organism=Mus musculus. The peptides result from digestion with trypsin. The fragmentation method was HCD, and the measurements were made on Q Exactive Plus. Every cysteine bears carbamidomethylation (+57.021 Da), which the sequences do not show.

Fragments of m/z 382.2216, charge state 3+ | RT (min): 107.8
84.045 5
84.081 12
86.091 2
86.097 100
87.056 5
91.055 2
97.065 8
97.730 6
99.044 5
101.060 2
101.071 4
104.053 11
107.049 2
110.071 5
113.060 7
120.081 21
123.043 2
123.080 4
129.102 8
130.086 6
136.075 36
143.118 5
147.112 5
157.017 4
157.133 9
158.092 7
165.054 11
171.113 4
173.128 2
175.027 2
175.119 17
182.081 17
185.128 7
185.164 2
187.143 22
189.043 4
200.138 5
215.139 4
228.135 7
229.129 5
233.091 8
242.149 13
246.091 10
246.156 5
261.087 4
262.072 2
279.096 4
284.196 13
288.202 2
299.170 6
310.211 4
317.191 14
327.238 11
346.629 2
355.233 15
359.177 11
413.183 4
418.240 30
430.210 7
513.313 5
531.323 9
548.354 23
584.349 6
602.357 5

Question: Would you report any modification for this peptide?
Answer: No reportable modification.

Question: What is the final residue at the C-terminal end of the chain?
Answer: Arginine [R].

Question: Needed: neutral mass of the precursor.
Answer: M = (m/z − 1.00728) × 3 = 1143.643 Da.

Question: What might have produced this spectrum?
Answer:
* MNLAIALTAAR - 99%

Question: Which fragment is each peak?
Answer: 86.097 [imm. L/I], 87.056 [imm. N], 104.053 [imm. M], 157.133 [int(LA-CO)], 158.092 [y1-NH3], 175.119 [y1], 185.128 [int(LA)], 187.143 [int(LT-CO)], 200.138 [int(NL-CO)], 215.139 [int(LT)], 228.135 [int(NL)], 229.129 [y2-NH3], 246.091 [b2], 246.156 [y2], 299.170 [int(NLA)], 317.191 [y3], 359.177 [b3], 413.183 [b4-NH3], 418.240 [y4], 430.210 [b4], 513.313 [y5-H2O], 531.323 [y5], 584.349 [y6-H2O], 602.357 [y6]

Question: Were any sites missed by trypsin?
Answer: Zero missed sites.

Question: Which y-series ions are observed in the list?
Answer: y1, y2, y3, y4, y5 and y6.

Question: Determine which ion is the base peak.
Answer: The peak at m/z 86.097 belongs to imm. L/I, i.e. the immonium ion of leucine or isoleucine.